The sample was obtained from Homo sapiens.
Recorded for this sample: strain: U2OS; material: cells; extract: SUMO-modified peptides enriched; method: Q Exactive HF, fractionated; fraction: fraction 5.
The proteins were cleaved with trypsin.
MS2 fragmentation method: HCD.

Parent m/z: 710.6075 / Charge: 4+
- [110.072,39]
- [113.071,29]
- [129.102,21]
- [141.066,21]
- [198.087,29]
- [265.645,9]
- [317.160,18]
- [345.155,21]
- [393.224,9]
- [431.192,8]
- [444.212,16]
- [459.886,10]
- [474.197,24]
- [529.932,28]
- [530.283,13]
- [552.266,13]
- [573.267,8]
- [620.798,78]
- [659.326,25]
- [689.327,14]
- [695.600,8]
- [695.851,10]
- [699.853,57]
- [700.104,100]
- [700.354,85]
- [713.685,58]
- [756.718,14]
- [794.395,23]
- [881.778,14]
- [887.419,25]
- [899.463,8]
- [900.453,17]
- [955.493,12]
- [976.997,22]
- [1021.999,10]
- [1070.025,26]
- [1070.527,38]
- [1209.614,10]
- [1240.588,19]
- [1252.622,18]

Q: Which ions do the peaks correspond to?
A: 110.072 (Imm-H), 113.071 (a1), 141.066 (b1), 198.087 (b2), 265.645 (y4^2), 317.160 (a3), 345.155 (b3), 393.224 (y3), 444.212 (y7^2), 459.886 (y12^3), 474.197 (b4), 529.932 (y14^3), 530.283 (y4), 552.266 (internal-PPELD), 573.267 (b5), 620.798 (y11^2), 659.326 (y5), 689.327 (y12^2), 713.685 (y19^3), 794.395 (y14^2), 887.419 (y7), 900.453 (y24^3), 976.997 (b18^2), 1070.025 (y19^2), 1070.527 (y19^2 isotope), 1240.588 (y11), 1252.622 (b11)

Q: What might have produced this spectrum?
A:
- [Carbamyl]-PGFEVKPPELDPLHPAANPMEHFAR [almost certain]

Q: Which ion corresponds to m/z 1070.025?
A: The ion observed at m/z 1070.025 is y19^2. It represents the last 19 residues (PPELDPLHPAANPMEHFAR), charge 2+.

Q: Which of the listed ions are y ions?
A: y3, y4, y5, y7, y11, y12, y14, y19 and y24.

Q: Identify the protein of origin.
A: Arginine-glutamic acid dipeptide repeats protein (RERE, Q9P2R6), residues 1325 to 1349.

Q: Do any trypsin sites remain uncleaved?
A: Count: 0.